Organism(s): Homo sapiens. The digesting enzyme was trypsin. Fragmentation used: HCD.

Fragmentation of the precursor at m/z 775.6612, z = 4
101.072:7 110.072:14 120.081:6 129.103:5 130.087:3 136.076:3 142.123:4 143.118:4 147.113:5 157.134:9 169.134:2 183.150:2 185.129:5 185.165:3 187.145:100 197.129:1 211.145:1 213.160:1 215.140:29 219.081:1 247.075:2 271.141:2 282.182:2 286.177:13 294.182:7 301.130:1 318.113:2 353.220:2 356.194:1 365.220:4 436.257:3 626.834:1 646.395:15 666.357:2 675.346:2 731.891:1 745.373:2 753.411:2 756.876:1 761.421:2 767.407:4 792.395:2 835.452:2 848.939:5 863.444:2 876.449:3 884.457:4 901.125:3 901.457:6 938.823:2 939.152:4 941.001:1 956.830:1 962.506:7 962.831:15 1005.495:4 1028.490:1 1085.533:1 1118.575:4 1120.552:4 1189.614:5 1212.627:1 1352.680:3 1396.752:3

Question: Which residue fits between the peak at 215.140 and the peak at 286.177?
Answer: Delta = 71.037; match: alanine (A) (residue mass 71.037).

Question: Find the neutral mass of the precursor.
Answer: 3098.616 Da, calculated as (m/z − 1.00728) × 4.

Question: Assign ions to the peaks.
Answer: immonium H (110.072); immonium F (120.081); y(1)-18 (129.103); y(1)-17 (130.087); immonium Y (136.076); y(1) (147.113); internal IA-28 (157.134); internal PL-28 (183.150); internal IA (185.129); internal VL-28 (185.165); a(2) (187.145); b(2)-18 (197.129); internal PL (211.145); internal VL (213.160); b(2) (215.140); internal NGV (271.141); internal PLA (282.182); b(3) (286.177); y(2) (294.182); internal HY (301.130); internal PLAA (353.220); internal ALNG (356.194); y(3) (365.220); y(4) (436.257); b(12)-17^2+ (626.834); y(6) (646.395); y(13)^2+ (745.373); y(7) (761.421); y(8) (876.449); y(24)^3+ (901.125); y(24)^3+ iso1 (901.457); y(25)^3+ (938.823); y(25)^3+ iso1 (939.152); y(26)^3+ (962.506); y(9) (1005.495); y(10) (1118.575); y(11) (1189.614); y(12) (1352.680)

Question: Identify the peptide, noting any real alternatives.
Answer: TIALNGVEDVRTVLEHYALEDDPLAAFK 99%